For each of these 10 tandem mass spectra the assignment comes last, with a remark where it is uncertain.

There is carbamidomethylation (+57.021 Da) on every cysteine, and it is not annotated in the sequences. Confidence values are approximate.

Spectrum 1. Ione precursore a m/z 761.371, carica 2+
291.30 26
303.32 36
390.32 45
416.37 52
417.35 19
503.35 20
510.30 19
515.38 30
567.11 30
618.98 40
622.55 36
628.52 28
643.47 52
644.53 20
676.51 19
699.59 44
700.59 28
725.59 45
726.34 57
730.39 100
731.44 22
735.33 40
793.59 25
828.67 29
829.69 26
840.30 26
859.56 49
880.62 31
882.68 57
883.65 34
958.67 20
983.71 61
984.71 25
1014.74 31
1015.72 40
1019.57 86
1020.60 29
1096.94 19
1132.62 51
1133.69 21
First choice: none found

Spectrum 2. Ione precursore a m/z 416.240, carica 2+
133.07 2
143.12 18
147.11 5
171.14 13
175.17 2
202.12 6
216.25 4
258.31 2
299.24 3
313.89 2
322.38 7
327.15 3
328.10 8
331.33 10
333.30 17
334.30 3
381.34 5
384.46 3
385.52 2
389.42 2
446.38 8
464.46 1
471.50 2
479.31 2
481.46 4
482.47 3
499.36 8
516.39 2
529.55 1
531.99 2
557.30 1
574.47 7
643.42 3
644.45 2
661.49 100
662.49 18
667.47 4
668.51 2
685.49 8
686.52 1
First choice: GISQLWK
Confidence: high
Fragment ions:
133.07 2 ?
143.12 18 a2
147.11 5 y1
171.14 13 b2
175.17 2 ?
202.12 6 ?
216.25 4 ?
258.31 2 b3
299.24 3 ?
313.89 2 ?
322.38 7 ?
327.15 3 ?
328.10 8 ?
331.33 10 y5(2+)
333.30 17 y2
334.30 3 ?
381.34 5 ?
384.46 3 ?
385.52 2 ?
389.42 2 ?
446.38 8 y3
464.46 1 ?
471.50 2 ?
479.31 2 ?
481.46 4 b5-H2O
482.47 3 ?
499.36 8 b5
516.39 2 ?
529.55 1 ?
531.99 2 ?
557.30 1 ?
574.47 7 y4
643.42 3 y5-H2O
644.45 2 ?
661.49 100 y5
662.49 18 y5 M+1
667.47 4 b6-H2O
668.51 2 ?
685.49 8 b6
686.52 1 b6 M+1

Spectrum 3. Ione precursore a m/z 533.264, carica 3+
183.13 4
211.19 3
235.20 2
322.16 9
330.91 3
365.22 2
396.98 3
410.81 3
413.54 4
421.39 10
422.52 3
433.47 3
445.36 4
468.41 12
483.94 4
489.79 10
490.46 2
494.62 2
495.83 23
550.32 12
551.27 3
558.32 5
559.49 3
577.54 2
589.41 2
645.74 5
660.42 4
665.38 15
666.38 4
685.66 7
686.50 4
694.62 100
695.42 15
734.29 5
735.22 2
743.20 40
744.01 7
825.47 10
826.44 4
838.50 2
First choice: LPPHISQCDEVFR
Confidence: very high
Fragment ions:
183.13 4 a2
211.19 3 b2
235.20 2 ?
322.16 9 y2
330.91 3 ?
365.22 2 ?
396.98 3 ?
410.81 3 ?
413.54 4 y6(2+)
421.39 10 y3
422.52 3 y3 M+1
433.47 3 ?
445.36 4 b4
468.41 12 y7-H2O(2+)
483.94 4 ?
489.79 10 y12-H2O(3+)
490.46 2 ?
494.62 2 ?
495.83 23 y12(3+)
550.32 12 y4
551.27 3 y4 M+1
558.32 5 b5
559.49 3 b5 M+1
577.54 2 ?
589.41 2 b10(2+)
645.74 5 ?
660.42 4 ?
665.38 15 y5
666.38 4 y5 M+1
685.66 7 ?
686.50 4 ?
694.62 100 y11(2+)
695.42 15 ?
734.29 5 ?
735.22 2 ?
743.20 40 y12(2+)
744.01 7 ?
825.47 10 y6
826.44 4 y6 M+1
838.50 2 ?

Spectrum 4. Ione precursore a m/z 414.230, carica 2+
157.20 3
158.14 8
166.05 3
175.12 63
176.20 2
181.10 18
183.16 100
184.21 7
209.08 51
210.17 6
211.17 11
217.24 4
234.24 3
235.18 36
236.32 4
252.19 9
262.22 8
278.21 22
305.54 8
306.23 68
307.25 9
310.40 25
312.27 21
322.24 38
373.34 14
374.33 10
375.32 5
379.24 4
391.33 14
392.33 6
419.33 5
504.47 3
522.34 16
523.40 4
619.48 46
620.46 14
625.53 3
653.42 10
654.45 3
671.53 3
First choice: [Gln->pyro-Glu]-QPPLPHR
Confidence: moderate
Fragment ions:
157.20 3 y1-H2O
158.14 8 y1-NH3
166.05 3 ?
175.12 63 y1
176.20 2 ?
181.10 18 a2
183.16 100 ?
184.21 7 ?
209.08 51 b2
210.17 6 ?
211.17 11 ?
217.24 4 ?
234.24 3 ?
235.18 36 ?
236.32 4 ?
252.19 9 ?
262.22 8 ?
278.21 22 a3
305.54 8 ?
306.23 68 b3
307.25 9 ?
310.40 25 y5(2+)
312.27 21 y2
322.24 38 ?
373.34 14 ?
374.33 10 ?
375.32 5 ?
379.24 4 ?
391.33 14 y3-H2O or a4
392.33 6 ?
419.33 5 b4
504.47 3 ?
522.34 16 y4
523.40 4 y4 M+1
619.48 46 y5
620.46 14 y5 M+1
625.53 3 ?
653.42 10 b6
654.45 3 b6 M+1
671.53 3 ?

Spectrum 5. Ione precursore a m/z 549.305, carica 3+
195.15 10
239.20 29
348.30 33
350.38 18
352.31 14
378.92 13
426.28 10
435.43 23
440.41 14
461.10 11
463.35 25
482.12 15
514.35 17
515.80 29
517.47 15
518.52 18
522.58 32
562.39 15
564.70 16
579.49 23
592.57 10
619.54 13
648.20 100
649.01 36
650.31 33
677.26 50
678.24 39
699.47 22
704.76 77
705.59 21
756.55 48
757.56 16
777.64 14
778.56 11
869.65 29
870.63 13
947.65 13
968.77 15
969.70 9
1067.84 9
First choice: no confident match

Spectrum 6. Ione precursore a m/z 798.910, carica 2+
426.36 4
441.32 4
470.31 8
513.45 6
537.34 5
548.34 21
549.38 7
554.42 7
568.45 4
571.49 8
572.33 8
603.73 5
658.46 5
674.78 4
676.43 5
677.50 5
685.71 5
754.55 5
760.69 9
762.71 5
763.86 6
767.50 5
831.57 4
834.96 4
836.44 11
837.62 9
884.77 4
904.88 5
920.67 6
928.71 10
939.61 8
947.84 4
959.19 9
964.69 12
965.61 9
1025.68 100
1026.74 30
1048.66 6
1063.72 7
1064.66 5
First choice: GLSWQPPPYTPTPR
Confidence: moderate
Fragment ions:
426.36 4 b4-H2O
441.32 4 ?
470.31 8 y4
513.45 6 y9(2+)
537.34 5 ?
548.34 21 ?
549.38 7 ?
554.42 7 ?
568.45 4 ?
571.49 8 y5
572.33 8 b5
603.73 5 ?
658.46 5 ?
674.78 4 ?
676.43 5 ?
677.50 5 ?
685.71 5 ?
754.55 5 ?
760.69 9 ?
762.71 5 ?
763.86 6 ?
767.50 5 ?
831.57 4 y7
834.96 4 ?
836.44 11 ?
837.62 9 ?
884.77 4 ?
904.88 5 ?
920.67 6 ?
928.71 10 y8
939.61 8 ?
947.84 4 ?
959.19 9 ?
964.69 12 ?
965.61 9 ?
1025.68 100 y9
1026.74 30 ?
1048.66 6 ?
1063.72 7 ?
1064.66 5 ?

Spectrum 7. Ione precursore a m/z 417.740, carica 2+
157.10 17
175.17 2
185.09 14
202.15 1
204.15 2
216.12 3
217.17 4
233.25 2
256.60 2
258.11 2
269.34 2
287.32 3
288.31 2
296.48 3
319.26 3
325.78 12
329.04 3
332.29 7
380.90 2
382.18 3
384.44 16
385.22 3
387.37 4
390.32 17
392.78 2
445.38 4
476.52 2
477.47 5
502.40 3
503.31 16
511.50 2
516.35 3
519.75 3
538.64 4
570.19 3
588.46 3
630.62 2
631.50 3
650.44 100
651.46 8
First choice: AIFLADGK
Confidence: high
Fragment ions:
157.10 17 a2
175.17 2 ?
185.09 14 b2
202.15 1 ?
204.15 2 y2
216.12 3 ?
217.17 4 ?
233.25 2 ?
256.60 2 ?
258.11 2 ?
269.34 2 ?
287.32 3 ?
288.31 2 ?
296.48 3 ?
319.26 3 y3
325.78 12 y6(2+)
329.04 3 ?
332.29 7 b3
380.90 2 ?
382.18 3 ?
384.44 16 ?
385.22 3 ?
387.37 4 ?
390.32 17 y4
392.78 2 ?
445.38 4 b4
476.52 2 ?
477.47 5 ?
502.40 3 ?
503.31 16 y5
511.50 2 ?
516.35 3 b5
519.75 3 ?
538.64 4 ?
570.19 3 ?
588.46 3 ?
630.62 2 ?
631.50 3 b6
650.44 100 y6
651.46 8 y6 M+1

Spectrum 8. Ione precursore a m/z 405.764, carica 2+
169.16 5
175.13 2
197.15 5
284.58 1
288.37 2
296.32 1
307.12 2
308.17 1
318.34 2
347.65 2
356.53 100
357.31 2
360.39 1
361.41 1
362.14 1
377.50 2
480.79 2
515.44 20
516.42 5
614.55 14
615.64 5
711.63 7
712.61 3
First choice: VPVNLLR
Confidence: high
Fragment ions:
169.16 5 a2
175.13 2 ?
197.15 5 b2
284.58 1 ?
288.37 2 y2
296.32 1 ?
307.12 2 ?
308.17 1 ?
318.34 2 ?
347.65 2 ?
356.53 100 y6(2+)
357.31 2 ?
360.39 1 ?
361.41 1 ?
362.14 1 ?
377.50 2 ?
480.79 2 ?
515.44 20 y4
516.42 5 y4 M+1
614.55 14 y5
615.64 5 y5 M+1
711.63 7 y6
712.61 3 y6 M+1

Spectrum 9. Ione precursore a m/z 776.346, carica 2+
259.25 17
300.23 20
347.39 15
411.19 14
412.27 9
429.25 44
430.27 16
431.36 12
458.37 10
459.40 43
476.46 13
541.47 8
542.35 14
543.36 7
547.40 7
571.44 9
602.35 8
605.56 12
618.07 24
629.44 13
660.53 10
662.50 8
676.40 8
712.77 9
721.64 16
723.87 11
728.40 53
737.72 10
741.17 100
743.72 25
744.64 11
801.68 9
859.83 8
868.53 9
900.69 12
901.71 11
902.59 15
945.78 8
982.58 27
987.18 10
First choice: none found

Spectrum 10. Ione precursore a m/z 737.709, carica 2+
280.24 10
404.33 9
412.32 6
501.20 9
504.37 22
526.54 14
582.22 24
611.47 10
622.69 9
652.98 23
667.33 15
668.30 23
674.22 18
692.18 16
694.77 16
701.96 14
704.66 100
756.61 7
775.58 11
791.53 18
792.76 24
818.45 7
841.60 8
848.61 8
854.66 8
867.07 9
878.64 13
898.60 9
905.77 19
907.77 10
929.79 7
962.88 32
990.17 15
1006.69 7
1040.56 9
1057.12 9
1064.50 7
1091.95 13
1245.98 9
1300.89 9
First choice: unidentified

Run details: Sample: Homo sapiens. BioID proximity biotinylation was used to map the in-cell neighbours of the invadopodia protein Tks5 in MDA-MB-231 breast cancer cells seeded on gelatin. Biotinylated proteins captured from cells expressing full-length Tks5-BirA*, PX-domain-deleted Tks5-BirA* (short form, not localized to invadopodia) or BirA* alone were compared by label-free quantification, with biological duplicates each injected three times. Proteins were subjected to digestion with trypsin. Instrument for these spectra: LTQ Orbitrap Velos. The fragment scans are low resolution (about ±0.5 m/z).